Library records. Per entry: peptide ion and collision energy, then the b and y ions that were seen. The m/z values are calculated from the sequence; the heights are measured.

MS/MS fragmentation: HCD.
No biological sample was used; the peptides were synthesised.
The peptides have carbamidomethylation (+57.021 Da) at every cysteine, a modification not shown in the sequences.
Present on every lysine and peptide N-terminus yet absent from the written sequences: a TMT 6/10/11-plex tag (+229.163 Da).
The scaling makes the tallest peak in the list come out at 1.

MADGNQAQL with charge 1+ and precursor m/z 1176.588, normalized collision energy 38
<peaks>
#1 [1045.4934, 0.06] (b8)
#2 [917.4348, 0.22] (b7)
#3 [846.3977, 0.46] (b6)
#4 [718.3391, 0.48] (b5)
#5 [604.2962, 0.23] (b4)
#6 [547.2748, 1.00] (b3)
#7 [432.2478, 0.33] (b2)
#8 [361.2107, 0.59] (b1)
#9 [260.1605, 0.01] (y2)
</peaks>

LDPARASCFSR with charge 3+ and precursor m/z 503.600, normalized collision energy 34
<peaks>
#1 [727.3192, 0.03] (y6)
#2 [667.8398, 0.02] (b10++)
#3 [656.2820, 0.02] (y5)
#4 [624.3239, 0.01] (b9++)
#5 [555.3340, 0.01] (b3)
#6 [550.7896, 0.02] (b8++)
#7 [526.2587, 1.00] (y9++)
#8 [458.2812, 0.48] (b2)
#9 [391.7397, 0.01] (b5++)
#10 [343.2543, 0.02] (b1)
#11 [175.1190, 0.03] (y1)
</peaks>

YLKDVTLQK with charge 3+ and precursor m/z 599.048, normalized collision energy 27
<peaks>
#1 [817.5345, 0.32] (y5)
#2 [718.4661, 0.17] (y4)
#3 [710.4342, 0.11] (b8++)
#4 [701.9553, 0.10] (y8++)
#5 [646.4049, 0.23] (b7++)
#6 [617.4184, 0.08] (y3)
#7 [589.8629, 0.20] (b6++)
#8 [539.3391, 0.38] (b5++)
#9 [506.3176, 0.05] (b2)
#10 [504.3343, 0.13] (y2)
#11 [489.8049, 1.00] (b4++)
#12 [432.2914, 0.07] (b3++)
#13 [393.2336, 0.05] (b1)
#14 [376.2757, 0.12] (y1)
</peaks>

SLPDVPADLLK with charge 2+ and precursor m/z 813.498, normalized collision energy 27
<peaks>
#1 [1309.7928, 0.06] (y10)
#2 [1196.7089, 0.54] (y9)
#3 [1137.6353, 0.04] (b9)
#4 [1024.5513, 0.28] (b8)
#5 [984.6291, 0.45] (y7)
#6 [885.5607, 0.63] (y6)
#7 [741.4344, 0.54] (b5)
#8 [717.4708, 0.05] (y4)
#9 [655.4001, 0.07] (y10++)
#10 [642.3660, 0.82] (b4)
#11 [602.4438, 0.49] (y3)
#12 [598.8580, 0.03] (y9++)
#13 [489.3598, 0.08] (y2)
#14 [430.2863, 1.00] (b2)
#15 [376.2757, 0.27] (y1)
#16 [317.2022, 0.22] (b1)
</peaks>

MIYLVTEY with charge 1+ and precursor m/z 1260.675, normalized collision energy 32
<peaks>
#1 [1079.6008, 0.06] (b7)
#2 [950.5582, 0.12] (b6)
#3 [849.5106, 0.45] (b5)
#4 [750.4421, 0.92] (b4)
#5 [637.3581, 1.00] (b3)
#6 [474.2948, 0.70] (b2)
#7 [361.2107, 0.60] (b1)
</peaks>